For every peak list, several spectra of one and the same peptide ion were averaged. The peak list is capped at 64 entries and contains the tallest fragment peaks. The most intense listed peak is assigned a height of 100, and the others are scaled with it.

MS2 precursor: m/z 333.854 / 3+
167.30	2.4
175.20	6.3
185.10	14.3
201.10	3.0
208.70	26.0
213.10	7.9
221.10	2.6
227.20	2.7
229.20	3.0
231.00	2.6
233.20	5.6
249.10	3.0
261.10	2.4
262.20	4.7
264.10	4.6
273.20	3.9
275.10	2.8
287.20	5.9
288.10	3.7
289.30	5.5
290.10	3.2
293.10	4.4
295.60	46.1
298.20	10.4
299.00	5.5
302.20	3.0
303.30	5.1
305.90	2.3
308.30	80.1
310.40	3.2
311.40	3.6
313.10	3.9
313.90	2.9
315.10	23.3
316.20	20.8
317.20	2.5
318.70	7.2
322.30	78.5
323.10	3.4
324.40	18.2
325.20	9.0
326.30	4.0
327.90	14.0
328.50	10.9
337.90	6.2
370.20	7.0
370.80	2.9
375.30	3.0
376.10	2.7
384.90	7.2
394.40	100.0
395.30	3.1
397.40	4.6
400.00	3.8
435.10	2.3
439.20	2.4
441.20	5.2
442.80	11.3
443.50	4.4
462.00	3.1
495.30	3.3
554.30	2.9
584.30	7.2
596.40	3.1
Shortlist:
#1 DPLEEIKR (99%)
Taxon: Schizosaccharomyces pombe
Fragment annotation:
m/z 175.20: y1
m/z 185.10: a2
m/z 208.70: y3^2
m/z 213.10: b2
m/z 295.60: y7^3
m/z 298.20: a3
m/z 303.30: y2
m/z 308.30: b3-H2O
m/z 327.90: p-H2O^3
m/z 394.40: y6^2
m/z 442.80: y7^2
m/z 584.30: b5

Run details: The sample analysed here came from Schizosaccharomyces pombe. Fragmented by CID. Expect fragment mass errors of up to 0.5 m/z.